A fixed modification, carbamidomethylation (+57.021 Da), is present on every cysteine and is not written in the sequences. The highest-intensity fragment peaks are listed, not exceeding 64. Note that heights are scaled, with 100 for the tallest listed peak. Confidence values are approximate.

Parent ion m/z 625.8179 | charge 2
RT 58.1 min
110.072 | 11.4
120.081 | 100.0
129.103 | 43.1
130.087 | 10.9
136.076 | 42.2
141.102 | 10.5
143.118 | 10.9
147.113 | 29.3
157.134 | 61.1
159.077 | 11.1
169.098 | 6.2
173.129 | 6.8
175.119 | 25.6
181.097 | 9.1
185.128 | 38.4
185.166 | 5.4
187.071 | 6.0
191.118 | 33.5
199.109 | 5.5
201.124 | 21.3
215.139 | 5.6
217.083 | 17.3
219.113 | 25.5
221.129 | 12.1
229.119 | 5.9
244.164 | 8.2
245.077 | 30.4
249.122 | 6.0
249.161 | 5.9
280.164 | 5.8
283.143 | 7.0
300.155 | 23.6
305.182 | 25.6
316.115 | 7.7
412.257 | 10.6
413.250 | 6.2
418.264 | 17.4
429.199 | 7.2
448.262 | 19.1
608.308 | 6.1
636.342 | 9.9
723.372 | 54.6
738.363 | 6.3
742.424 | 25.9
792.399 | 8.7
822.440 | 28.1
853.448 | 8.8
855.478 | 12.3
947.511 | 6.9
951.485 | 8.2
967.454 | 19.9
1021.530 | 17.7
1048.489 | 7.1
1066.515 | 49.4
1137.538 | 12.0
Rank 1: LADEVSSMISAK
Conf.: 0.99
Theoretical neutral mass: 1249.6224 Da | Precursor mass error: -0.9 ppm | Share of listed intensity explained: 45% | Cleavages seen: 9 of 11 | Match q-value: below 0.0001 | Protein match: t-SNARE coiled-coil homology domain-containing protein (LOC101252340, A0A3Q7ILV0) | Species: Solanum lycopersicum | Precursor neutral mass: 1249.621 Da
Peak labels:
y1-H2O 129.103
y1-NH3 130.087
y1 147.113
a2 157.134
b2 185.128
y2-NH3 201.124
b3 300.155
y3 305.182
int. ADE 316.115
y4 418.264
b4 429.199
y6 636.342
y7 723.372
y8 822.440
y9 951.485
y10-H2O 1048.489
y10 1066.515
y11 1137.538

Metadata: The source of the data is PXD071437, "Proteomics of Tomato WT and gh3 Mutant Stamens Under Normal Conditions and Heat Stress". The sample analysed here came from Solanum lycopersicum. Sample conditions: strain: Micro-Tom; material: stamens from 10 mm floral buds. Enzyme: trypsin. Measurements were performed with Q Exactive as the instrument.